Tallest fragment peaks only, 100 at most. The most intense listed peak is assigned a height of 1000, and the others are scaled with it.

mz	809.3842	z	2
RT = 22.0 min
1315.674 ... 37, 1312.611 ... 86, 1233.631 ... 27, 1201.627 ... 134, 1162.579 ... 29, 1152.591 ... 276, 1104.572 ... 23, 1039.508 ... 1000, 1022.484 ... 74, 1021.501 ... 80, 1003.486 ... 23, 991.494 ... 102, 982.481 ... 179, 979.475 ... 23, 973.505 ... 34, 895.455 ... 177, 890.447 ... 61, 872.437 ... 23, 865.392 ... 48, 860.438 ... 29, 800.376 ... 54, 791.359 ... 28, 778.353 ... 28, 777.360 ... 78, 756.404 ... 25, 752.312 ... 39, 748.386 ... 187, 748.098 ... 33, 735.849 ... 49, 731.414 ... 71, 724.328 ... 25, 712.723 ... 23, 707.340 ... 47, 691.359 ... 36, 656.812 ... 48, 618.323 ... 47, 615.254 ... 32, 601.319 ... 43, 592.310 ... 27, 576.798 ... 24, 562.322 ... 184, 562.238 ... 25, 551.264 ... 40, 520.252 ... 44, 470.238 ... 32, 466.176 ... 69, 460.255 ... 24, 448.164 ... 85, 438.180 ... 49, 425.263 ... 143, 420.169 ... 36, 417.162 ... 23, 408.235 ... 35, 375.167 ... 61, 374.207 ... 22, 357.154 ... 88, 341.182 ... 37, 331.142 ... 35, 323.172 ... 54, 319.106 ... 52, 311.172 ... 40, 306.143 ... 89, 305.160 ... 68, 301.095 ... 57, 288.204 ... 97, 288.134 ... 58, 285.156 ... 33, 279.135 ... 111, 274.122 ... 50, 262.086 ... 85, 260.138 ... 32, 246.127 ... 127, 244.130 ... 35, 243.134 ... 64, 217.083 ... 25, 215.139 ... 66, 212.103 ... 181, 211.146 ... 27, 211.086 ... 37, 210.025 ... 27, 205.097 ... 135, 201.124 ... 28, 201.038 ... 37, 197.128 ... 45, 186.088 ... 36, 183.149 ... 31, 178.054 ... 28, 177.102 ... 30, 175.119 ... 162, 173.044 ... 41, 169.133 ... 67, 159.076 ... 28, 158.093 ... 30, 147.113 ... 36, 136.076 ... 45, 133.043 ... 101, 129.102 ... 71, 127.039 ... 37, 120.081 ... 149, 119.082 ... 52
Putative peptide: FGTC[Carbamidomethyl]IGSFGEHHLR
Confidence: almost certain, 99%
Formula: C71H104N22O20S | Monoisotopic mass: 1616.7518 Da | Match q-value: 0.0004 | Source protein: Rhoptry-associated protein 1 (PF3D7_1410400, Q8ILZ1) | Position in protein: 408-421 | Species: Plasmodium falciparum | Observed mass: 1616.754 Da | Order not fixed by the main ion series: none
Fragment ions:
ion	m/z
imm(F)	120.081
imm(C(cam))	133.043
y1-NH3	158.093
internal GT	159.076
y1	175.119
a2	177.102
b2	205.097
internal C[Carbamidomethyl]I-CO	246.127
internal TC[Carbamidomethyl]	262.086
internal C[Carbamidomethyl]I	274.122
b3-H2O	288.134
y2	288.204
internal GTC[Carbamidomethyl]-H2O	301.095
b3	306.143
internal GTC[Carbamidomethyl]	319.106
internal C[Carbamidomethyl]IG	331.142
internal TC[Carbamidomethyl]I	375.167
y3-NH3	408.235
y3	425.263
a4	438.180
b4-H2O	448.164
b4	466.176
y9^2	520.252
y4	562.322
y10^2	576.798
y11^2	656.812
y5	691.359
y12^2	707.340
y13^2	735.849
y6	748.386
parent-H2O^2	800.376
y7	895.455
y8	982.481
y9-H2O	1021.501
y9-NH3	1022.484
y9	1039.508
y10	1152.591
y11	1312.611

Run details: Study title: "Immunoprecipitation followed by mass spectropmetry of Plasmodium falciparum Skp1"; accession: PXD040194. The sample derives from Plasmodium falciparum 3D7. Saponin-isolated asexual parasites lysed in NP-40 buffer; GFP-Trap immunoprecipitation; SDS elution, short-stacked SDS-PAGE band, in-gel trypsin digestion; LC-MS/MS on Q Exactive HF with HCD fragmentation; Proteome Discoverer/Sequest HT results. Enzymatic digestion was performed using trypsin. Setup: Q Exactive HF, HCD.